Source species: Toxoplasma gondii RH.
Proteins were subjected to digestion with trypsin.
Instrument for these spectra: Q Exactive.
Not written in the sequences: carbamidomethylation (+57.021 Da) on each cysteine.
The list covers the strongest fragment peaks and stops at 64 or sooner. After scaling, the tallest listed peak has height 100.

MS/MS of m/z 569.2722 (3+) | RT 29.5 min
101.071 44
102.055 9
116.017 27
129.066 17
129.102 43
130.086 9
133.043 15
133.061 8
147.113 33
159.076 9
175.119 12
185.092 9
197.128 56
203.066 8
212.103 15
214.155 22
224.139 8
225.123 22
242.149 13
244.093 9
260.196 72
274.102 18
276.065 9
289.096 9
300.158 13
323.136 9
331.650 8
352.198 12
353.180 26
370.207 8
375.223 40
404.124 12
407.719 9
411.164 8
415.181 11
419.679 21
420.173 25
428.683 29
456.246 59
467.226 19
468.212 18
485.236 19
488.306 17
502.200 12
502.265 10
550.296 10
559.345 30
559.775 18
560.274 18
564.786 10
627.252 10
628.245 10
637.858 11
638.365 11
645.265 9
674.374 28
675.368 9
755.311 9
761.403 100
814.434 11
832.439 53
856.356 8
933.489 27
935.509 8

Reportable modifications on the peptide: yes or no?
Nope.

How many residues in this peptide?
Residues: 15.

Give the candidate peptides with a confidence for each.
QLQDCQTASDAIDLK
Reliability: high, 99%

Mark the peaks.
- 147.113: y1
- 260.196: y2
- 375.223: y3
- 488.306: y4
- 559.345: y5
- 674.374: y6
- 761.403: y7
- 832.439: y8
- 933.489: y9
- 242.149: b2
- 370.207: b3
- 485.236: b4
- 645.265: b5
- 129.102: y1-H2O
- 130.086: y1-NH3
- 814.434: y8-H2O
- 407.719: y8-H2O++
- 224.139: b2-H2O
- 225.123: b2-NH3
- 352.198: b3-H2O
- 353.180: b3-NH3
- 467.226: b4-H2O
- 468.212: b4-NH3
- 627.252: b5-H2O
- 628.245: b5-NH3
- 755.311: b6-H2O
- 856.356: b7-H2O
- 101.071: a1
- 214.155: a2
- 159.076: internal AS
- 203.066: internal SD
- 244.093: internal QD
- 274.102: internal ASD
- 276.065: internal DC
- 289.096: internal CQ
- 300.158: internal DAI
- 404.124: internal QDC
- 415.181: internal DAID
- 133.043: imm. C(cam)

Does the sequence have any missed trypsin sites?
No, none.

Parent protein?
Acetyl-CoA carboxylase ACC1 (TGVEG_221320, B9QH60), residues 2445 to 2459.

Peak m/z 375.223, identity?
m/z: 375.223 | Ion: y3 | Description: the last 3 residues (DLK), charge 1+